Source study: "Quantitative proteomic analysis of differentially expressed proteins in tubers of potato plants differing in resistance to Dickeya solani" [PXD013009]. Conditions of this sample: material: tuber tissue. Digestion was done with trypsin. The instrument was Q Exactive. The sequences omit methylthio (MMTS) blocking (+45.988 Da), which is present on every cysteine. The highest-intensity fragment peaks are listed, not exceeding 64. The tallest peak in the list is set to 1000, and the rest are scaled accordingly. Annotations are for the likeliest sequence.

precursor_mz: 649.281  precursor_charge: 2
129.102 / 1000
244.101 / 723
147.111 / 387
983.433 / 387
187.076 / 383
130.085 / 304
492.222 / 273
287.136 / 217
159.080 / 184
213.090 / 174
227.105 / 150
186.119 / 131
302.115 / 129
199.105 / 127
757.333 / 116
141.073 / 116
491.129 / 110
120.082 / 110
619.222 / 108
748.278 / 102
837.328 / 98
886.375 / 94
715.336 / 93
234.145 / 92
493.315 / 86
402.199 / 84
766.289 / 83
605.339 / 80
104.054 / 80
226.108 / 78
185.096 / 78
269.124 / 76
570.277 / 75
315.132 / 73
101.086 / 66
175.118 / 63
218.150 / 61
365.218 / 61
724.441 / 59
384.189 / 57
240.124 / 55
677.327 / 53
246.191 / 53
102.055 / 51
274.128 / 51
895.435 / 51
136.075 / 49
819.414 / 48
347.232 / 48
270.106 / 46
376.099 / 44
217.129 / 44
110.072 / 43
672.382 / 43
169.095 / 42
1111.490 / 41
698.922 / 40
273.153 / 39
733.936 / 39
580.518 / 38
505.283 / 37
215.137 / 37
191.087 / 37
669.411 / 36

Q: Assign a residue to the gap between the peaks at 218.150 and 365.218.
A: The distance between the peaks is 147.068, which fits the residue mass of phenylalanine (F), 147.068.

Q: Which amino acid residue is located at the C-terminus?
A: Lysine, written K.

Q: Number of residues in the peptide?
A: Number of residues: 12.

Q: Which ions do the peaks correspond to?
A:
- 147.111: y1 +K
- 218.150: y2 +A
- 365.218: y3 +F
- 493.315: y4 +K
- 757.333: y6 +CD
- 886.375: y7 +E
- 983.433: y8 +P
- 492.222: y8^2
- 1111.490: y10 +GA
- 315.132: b4
- 129.102: y1-H2O
- 130.085: y1-NH3
- 287.136: a4
- 376.099: int(PEC)
- 491.129: int(PECD)
- 619.222: int(PECDK)
- 766.289: int(PECDKF)
- 102.055: E immonium
- 120.082: F immonium

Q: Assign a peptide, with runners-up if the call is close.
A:
1) GEGAPECDKFAK (high)

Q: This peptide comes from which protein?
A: Cytochrome c oxidase subunit 6b-1 (KY290_010027, A0ABQ7VYP5), residues 148 to 159 (shared; other genes: 3).

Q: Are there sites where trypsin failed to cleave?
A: 1 missed: after K9.

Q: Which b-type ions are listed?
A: b4.